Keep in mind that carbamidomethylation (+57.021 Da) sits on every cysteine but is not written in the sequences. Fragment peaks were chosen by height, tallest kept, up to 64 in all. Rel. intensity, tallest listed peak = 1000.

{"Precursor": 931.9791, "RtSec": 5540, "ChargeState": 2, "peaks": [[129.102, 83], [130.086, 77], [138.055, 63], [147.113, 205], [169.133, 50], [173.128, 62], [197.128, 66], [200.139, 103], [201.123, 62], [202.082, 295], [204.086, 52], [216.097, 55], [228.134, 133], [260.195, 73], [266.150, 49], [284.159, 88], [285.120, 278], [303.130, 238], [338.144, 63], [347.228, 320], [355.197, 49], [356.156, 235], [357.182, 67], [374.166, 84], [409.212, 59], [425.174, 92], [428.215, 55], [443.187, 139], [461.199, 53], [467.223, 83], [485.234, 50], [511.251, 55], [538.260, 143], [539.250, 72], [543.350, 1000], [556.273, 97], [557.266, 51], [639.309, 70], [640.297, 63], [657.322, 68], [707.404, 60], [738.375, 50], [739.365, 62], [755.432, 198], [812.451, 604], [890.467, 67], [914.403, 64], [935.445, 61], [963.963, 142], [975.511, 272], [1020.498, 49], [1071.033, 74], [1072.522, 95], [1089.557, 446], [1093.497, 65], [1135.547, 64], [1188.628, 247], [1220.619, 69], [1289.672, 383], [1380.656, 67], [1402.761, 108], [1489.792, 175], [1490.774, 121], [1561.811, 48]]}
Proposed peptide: SNTASLTVNYGPDPVSIK (near certain)
Chemical formula: C81H131N21O29 | Calculated monoisotopic mass: 1861.9422 Da | Share of listed intensity explained: 72% | Protein's organism: Mus musculus
Interpreted peaks:
- y1-H2O, 129.102
- y1-NH3, 130.086
- y1, 147.113
- int. PV-CO, 169.133
- int. SL-CO, 173.128
- int. PV, 197.128
- int. SL, 201.123
- b2, 202.082
- int. NT, 216.097
- y2, 260.195
- int. PVS-H2O, 266.150
- int. PVS, 284.159
- b3-H2O, 285.120
- b3, 303.130
- y3, 347.228
- b4-H2O, 356.156
- b4, 374.166
- b5-H2O, 443.187
- b5, 461.199
- y5, 543.350
- b6-H2O, 556.273
- b7-H2O, 657.322
- y7, 755.432
- y8, 812.451
- y9, 975.511
- y10-NH3, 1072.522
- y10, 1089.557
- y11, 1188.628
- y12, 1289.672
- y13, 1402.761
- y14, 1489.792

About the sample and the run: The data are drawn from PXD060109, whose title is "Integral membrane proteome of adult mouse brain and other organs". The biological material was derived from Mus musculus. The sample: genotype: wild type; material: intestine; extract: integral membrane fraction (carbonate-extracted); time: adult. Peptides were generated by digestion with trypsin.